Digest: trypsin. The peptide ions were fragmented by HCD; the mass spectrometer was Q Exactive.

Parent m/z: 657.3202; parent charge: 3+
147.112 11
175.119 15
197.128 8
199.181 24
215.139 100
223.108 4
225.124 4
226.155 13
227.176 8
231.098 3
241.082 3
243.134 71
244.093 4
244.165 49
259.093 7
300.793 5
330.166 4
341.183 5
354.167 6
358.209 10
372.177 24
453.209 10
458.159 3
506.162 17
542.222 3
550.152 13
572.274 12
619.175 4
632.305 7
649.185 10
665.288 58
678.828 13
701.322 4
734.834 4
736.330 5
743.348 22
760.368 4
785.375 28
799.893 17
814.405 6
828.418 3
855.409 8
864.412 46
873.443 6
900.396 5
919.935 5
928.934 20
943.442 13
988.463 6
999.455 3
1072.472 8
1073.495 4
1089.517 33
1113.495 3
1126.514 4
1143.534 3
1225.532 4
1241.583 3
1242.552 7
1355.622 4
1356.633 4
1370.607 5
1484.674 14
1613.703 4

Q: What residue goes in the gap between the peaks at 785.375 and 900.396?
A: Between the peaks lies a gap of 115.021, matching aspartate (D), for which the residue mass is 115.027.

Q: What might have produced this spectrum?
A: LEELENVSRDPSNENPK - high, 99%

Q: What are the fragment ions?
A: 147.11 [y1]; 215.14 [a2]; 225.12 [b2-H2O]; 226.16 [y2-H2O]; 231.10 [EE-CO internal]; 241.08 [EE-H2O internal]; 243.13 [b2]; 244.09 [EN internal]; 244.17 [y2]; 259.09 [EE internal]; 341.18 [y3-NH3]; 354.17 [b3-H2O]; 358.21 [y3]; 372.18 [b3]; 542.22 [PSNEN internal]; 572.27 [y10^2]; 678.83 [y12^2]; 734.83 [y13-NH3^2]; 743.35 [y13^2]; 785.38 [y7]; 799.89 [y14^2]; 855.41 [y15-H2O^2]; 864.41 [y15^2]; 900.40 [y8]; 919.94 [y16-H2O^2]; 928.93 [y16^2]; 1126.51 [y10-NH3]; 1143.53 [y10]; 1356.63 [y12]

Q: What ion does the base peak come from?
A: The ion at m/z 215.139 is a2, corresponding to the first 2 residues (LE), charge 1+, minus CO.

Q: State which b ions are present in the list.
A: b2 and b3.

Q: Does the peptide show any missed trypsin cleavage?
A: Yes, 1; the enzyme did not cut after R9.

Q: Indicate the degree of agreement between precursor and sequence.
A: The deviation from the calculated m/z of 657.3202 is 0.0 ppm.